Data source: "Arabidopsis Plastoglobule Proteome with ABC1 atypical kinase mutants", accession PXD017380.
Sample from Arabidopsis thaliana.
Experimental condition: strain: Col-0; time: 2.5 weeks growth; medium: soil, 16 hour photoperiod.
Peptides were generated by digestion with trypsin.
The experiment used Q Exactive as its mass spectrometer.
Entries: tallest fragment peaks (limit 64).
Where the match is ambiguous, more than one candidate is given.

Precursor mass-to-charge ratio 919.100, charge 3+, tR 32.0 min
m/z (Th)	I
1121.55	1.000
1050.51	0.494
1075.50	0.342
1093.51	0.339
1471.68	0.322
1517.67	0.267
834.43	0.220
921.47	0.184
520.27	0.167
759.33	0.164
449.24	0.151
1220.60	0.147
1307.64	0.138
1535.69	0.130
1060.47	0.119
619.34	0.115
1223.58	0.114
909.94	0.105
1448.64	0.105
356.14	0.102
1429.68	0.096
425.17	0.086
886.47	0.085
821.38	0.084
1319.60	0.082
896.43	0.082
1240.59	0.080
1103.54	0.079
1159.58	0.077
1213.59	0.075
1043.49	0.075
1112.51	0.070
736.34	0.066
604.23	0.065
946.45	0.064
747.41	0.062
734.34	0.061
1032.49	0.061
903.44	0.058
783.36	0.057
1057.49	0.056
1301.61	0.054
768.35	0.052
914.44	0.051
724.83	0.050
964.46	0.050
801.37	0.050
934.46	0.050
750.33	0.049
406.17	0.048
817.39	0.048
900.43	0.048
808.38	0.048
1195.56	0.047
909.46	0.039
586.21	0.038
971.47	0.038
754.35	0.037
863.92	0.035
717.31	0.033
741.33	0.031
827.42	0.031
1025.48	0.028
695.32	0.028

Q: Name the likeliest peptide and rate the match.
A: EFESELKTEPEESVAESSQVATSNK, probability 99%

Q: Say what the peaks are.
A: y11 1121.55 | y10 1050.51 | b9-H2O 1075.50 | b9 1093.51 | b13-H2O 1517.67 | y8 834.43 | y9 921.47 | y5 520.27 | b13-H2O^2 759.33 | y4 449.24 | y12 1220.60 | y13 1307.64 | b13 1535.69 | b19-NH3^2 1060.47 | y6 619.34 | b12 1448.64 | b11 1319.60 | y17^2 896.43 | y11-H2O 1103.54 | b5-H2O 604.23 | b8-H2O 946.45 | y7 747.41 | y10-H2O 1032.49 | y9-H2O 903.44 | y15^2 783.36 | b11-H2O 1301.61 | b13^2 768.35 | b12^2 724.83 | b8 964.46 | b3 406.17 | y8-NH3 817.39 | b22-H2O^2 1195.56 | b6-H2O 717.31

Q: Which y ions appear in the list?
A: y4, y5, y6, y7, y8, y9, y10, y11, y12, y13, y15 and y17.

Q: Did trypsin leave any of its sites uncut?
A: 1 found, after K7.

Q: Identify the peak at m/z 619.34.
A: Peak at m/z 619.34, assigned y6: the last 6 residues (VATSNK), charge 1+.

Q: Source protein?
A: Sec-independent protein translocase protein TATA, chloroplastic (TATA, Q9LKU2), residues 107 to 131; it is shared, with other genes numbering 1.